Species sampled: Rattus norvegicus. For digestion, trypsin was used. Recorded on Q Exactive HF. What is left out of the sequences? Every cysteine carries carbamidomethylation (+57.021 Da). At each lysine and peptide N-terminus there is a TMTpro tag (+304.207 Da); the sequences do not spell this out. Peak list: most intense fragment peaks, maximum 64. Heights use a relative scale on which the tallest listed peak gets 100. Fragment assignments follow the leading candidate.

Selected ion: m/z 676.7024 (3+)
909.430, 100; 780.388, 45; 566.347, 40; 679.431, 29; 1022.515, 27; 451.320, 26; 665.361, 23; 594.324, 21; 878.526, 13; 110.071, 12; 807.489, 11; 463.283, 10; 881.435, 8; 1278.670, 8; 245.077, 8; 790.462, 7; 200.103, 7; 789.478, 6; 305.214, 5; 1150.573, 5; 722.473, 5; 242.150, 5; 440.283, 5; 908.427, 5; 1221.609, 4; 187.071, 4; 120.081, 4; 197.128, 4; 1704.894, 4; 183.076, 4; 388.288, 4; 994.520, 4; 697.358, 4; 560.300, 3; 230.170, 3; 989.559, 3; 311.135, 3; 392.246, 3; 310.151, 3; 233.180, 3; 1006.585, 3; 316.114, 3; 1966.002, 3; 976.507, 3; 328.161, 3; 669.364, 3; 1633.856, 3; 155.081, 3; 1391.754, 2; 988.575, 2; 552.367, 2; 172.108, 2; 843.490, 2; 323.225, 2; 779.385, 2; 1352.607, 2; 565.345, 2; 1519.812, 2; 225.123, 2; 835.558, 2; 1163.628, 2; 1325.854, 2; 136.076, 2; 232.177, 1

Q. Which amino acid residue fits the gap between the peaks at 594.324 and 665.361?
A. It works out to 71.037, which fits alanine (A) (residue mass 71.037).

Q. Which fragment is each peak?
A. 451.320 -> y1 +K | 566.347 -> y2 +D | 679.431 -> y3 +L | 807.489 -> y4 +Q | 878.526 -> y5 +A | 1006.585 -> y6 +Q | 392.246 -> b1 +S | 463.283 -> b2 +A | 594.324 -> b3 +M | 665.361 -> b4 +A | 780.388 -> b5 +D | 909.430 -> b6 +E | 1022.515 -> b7 +I | 1150.573 -> b8 +Q | 1221.609 -> b9 +A | 789.478 -> y4-H2O | 790.462 -> y4-NH3 | 988.575 -> y6-H2O | 989.559 -> y6-NH3 | 881.435 -> a6 | 994.520 -> a7 | 172.108 -> internal QA-CO | 187.071 -> internal AD | 200.103 -> internal QA | 242.150 -> internal IQ | 245.077 -> internal DE | 316.114 -> internal ADE | 328.161 -> internal QAQ | 305.214 -> tag ion

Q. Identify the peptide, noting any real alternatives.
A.
1. SAMADEIQAQLDK: 0.99

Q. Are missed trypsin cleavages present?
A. No.